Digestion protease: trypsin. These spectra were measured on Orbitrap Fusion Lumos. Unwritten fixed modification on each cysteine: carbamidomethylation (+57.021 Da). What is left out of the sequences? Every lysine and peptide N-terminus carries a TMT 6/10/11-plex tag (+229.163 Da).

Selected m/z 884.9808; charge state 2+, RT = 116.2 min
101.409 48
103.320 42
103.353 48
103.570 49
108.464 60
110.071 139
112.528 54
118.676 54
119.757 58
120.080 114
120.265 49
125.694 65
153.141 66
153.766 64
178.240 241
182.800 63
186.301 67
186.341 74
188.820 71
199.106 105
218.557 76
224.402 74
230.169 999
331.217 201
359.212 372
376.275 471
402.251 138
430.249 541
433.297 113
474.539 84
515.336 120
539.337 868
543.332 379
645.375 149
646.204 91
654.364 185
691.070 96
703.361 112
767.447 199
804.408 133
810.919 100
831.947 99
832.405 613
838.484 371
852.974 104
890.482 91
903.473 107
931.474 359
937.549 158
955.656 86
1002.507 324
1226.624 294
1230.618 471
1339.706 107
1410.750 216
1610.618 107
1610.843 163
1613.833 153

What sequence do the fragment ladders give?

Neutral mass 1767.947 Da (precursor m/z 884.9808, 2+).

Reading from the C-terminal end, the y series starts at water plus a proton (19.018):
y1 376.275: +357.257 = K(+229.16)
y2 539.337: +163.062 = Y
y3 654.364: +115.027 = D
y4 767.447: +113.083 = L/I
y5 838.484: +71.037 = A
y6 937.549: +99.065 = V
y8 1226.624: +289.075 = a gap that may be C(+57.02) + E (this step gives no order)
y9 1339.706: +113.082 = L/I
y10 1410.750: +71.044 = A
What is left from the last y ion to MH+: 358.20 = E with the terminal +229.16

b ladder, read from the N-terminal end, beginning with a proton (1.007):
b1 359.212: +358.205 = E with the terminal +229.16
b2 430.249: +71.037 = A
b3 543.332: +113.083 = L/I
b4 703.361: +160.029 = C(+57.02)
b5 832.405: +129.044 = E
b6 931.474: +99.069 = V
b7 1002.507: +71.033 = A
b9 1230.618: +228.111 = a gap that may be D + L/I, or E + V, or M + P (this step gives no order)
Subtract the last b ion from the whole peptide (MH+, less water): 520.33 = a gap that may be K(+229.16) + Y (this step gives no order)

With a calculated mass of 1767.948 Da, EAICEVALDYK is the matched peptide. The mass differences alone cannot distinguish L from I.

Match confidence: 0.99
Ions assigned:
- y1, 376.275
- y2, 539.337
- y3, 654.364
- y4, 767.447
- y5, 838.484
- y6, 937.549
- y8, 1226.624
- y9, 1339.706
- y10, 1410.750
- b1, 359.212
- b2, 430.249
- b3, 543.332
- b4, 703.361
- b5, 832.405
- b6, 931.474
- b7, 1002.507
- b9, 1230.618
- a1, 331.217
- a2, 402.251
- a3, 515.336
- a5, 804.408
- a6, 903.473
- intact tag, 230.169